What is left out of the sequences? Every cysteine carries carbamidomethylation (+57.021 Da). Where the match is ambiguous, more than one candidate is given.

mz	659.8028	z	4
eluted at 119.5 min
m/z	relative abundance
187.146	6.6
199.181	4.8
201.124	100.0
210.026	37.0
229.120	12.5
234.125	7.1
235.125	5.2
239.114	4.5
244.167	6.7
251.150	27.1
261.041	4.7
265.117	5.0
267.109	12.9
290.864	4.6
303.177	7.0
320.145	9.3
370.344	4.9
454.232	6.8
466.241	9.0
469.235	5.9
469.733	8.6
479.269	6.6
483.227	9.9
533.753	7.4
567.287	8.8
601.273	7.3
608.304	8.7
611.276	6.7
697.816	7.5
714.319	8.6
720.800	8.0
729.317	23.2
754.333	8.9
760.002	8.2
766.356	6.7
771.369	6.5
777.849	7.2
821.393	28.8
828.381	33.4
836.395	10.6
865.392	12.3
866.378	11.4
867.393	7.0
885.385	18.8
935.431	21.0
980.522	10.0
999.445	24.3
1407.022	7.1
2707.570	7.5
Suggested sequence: DIIHEYGHTLGYTHNGNM[+15.9949]TYQR
Confidence: confident, 99%
Mass error: -2.0 ppm
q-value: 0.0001
Observed mass: 2635.182 Da
Stretches of unproven order: D1-I2, I3-H4, G11-H14, G16-N17, Q21-R22
Peak annotations: 201.124 = a2, 229.120 = b2, 239.114 = internal HT, 251.150 = internal IH, 265.117 = internal YT, 267.109 = internal HE, 303.177 = y2, 466.241 = y3, 479.269 = b4, 483.227 = b8++, 533.753 = b9++, 567.287 = y4, 608.304 = b5, 714.319 = y5, 720.800 = y12-NH3++, 729.317 = y12++, 771.369 = b6, 821.393 = y7-CH4SO, 828.381 = b7, 836.395 = y14++, 867.393 = y7-H2O, 885.385 = y7, 935.431 = y8-CH4SO, 999.445 = y8

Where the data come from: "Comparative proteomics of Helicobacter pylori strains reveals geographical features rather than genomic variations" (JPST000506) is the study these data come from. The study profiles the whole proteomes of 7 Helicobacter pylori strains by LC-MS/MS. It searches the data against a non-redundant tryptic peptide database built from 52 sequenced H. pylori genomes, so that strains without a sequenced genome can also be analysed. Strains are clustered by proteome profile and compared with genome-based clustering, and phosphorylation sites are identified. The sample: organism: Helicobacter pylori. Protein digestion was performed with trypsin.